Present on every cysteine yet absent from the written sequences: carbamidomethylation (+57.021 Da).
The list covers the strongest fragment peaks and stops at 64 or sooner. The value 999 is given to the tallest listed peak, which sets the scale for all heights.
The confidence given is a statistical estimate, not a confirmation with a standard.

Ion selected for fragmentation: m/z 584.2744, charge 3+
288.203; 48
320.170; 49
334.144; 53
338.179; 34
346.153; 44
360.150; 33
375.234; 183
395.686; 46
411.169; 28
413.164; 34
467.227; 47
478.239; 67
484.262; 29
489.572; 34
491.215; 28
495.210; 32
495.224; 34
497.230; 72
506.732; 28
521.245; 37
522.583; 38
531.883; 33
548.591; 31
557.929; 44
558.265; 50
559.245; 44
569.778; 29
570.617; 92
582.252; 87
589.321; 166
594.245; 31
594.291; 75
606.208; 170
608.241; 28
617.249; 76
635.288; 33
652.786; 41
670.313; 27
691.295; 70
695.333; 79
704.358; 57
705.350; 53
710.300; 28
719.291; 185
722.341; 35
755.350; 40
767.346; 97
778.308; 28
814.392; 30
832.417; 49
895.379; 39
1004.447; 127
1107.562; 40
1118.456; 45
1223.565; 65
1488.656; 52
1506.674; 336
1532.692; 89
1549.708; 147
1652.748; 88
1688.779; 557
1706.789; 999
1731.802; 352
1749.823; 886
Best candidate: SLHEDIVTQDDVSIR + an aluminium ion in place of three protons (+23.958 Da) (site open)
Match probability: 90%
Protein: Transcriptional regulator, DeoR family (Amuc_0468, B2UNT6)
Protein's organism: Akkermansia muciniphila
Peak annotations:
288.203; 48 y2+
320.170; 49 b3-H2O+
334.144; 53 none
338.179; 34 b3+
346.153; 44 none
360.150; 33 b6++
375.234; 183 y3+
395.686; 46 none
411.169; 28 none
413.164; 34 none
467.227; 47 b4+
478.239; 67 none
484.262; 29 none
489.572; 34 none
491.215; 28 none
495.210; 32 none
495.224; 34 none
497.230; 72 none
506.732; 28 none
521.245; 37 none
522.583; 38 none
531.883; 33 none
548.591; 31 none
557.929; 44 none
558.265; 50 none
559.245; 44 none
569.778; 29 none
570.617; 92 none
582.252; 87 none
589.321; 166 y5+
594.245; 31 none
594.291; 75 none
606.208; 170 b5+
608.241; 28 none
617.249; 76 none
635.288; 33 none
652.786; 41 none
670.313; 27 none
691.295; 70 a6+
695.333; 79 none
704.358; 57 y6+
705.350; 53 none
710.300; 28 none
719.291; 185 b6+
722.341; 35 none
755.350; 40 none
767.346; 97 y13-NH3++
778.308; 28 none
814.392; 30 y7-H2O+
832.417; 49 y7+
895.379; 39 none
1004.447; 127 none
1107.562; 40 none
1118.456; 45 none
1223.565; 65 none
1488.656; 52 none
1506.674; 336 none
1532.692; 89 y13-H2O+
1549.708; 147 none
1652.748; 88 none
1688.779; 557 none
1706.789; 999 none
1731.802; 352 none
1749.823; 886 none

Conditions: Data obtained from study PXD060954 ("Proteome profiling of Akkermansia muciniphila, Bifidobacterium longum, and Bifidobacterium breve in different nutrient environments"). The sample was sourced from Akkermansia muciniphila ATCC BAA-835. Recorded for this sample: strain: ATCC BAA-835; treatment: monoculture; medium: BHI base medium; material: cell pellet; time: 24 h. Peptides were generated by digestion with trypsin. Note that the instrument was timsTOF Pro.